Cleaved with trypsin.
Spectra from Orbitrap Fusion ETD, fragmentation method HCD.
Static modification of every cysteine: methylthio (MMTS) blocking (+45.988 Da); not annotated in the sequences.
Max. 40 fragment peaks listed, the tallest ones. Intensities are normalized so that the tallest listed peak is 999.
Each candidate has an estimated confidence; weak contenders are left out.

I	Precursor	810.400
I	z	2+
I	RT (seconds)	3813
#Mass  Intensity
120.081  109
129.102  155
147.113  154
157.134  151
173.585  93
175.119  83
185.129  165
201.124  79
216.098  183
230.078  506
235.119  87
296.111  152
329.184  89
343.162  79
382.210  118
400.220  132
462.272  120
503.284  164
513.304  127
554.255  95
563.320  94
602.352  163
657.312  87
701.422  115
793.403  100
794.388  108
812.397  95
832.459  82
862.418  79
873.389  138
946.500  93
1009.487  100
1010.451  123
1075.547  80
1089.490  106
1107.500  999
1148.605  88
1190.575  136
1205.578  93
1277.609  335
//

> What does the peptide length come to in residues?
Residue count: 14.

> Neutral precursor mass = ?
Mass (neutral) 1618.785 Da, computed as (m/z − 1.00728) × 2.

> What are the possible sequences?
  ALTNLPHTDFTLCK: very strong, 99%

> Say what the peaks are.
147.11 = y1+; 296.11 = y2+; 657.31 = y5+; 873.39 = y7+; 1010.45 = y8+; 1107.50 = y9+; 554.26 = y9++; 185.13 = b2+; 400.22 = b4+; 513.30 = b5+; 129.10 = y1-H2O+; 1089.49 = y9-H2O+; 382.21 = b4-H2O+; 157.13 = a2+; 216.10 = internal TN; 235.12 = internal PH; 329.18 = internal LTN; 120.08 = imm. F
Another precursor seems to contribute: DNISDENMVVNELK (2+), giving 230.08 = b2+; 343.16 = b3+; 503.28 = y4+; 602.35 = y5+; 701.42 = y6+; 832.46 = y7+; 946.50 = y8+; 1075.55 = y9+; 1190.58 = y10+; 1277.61 = y11+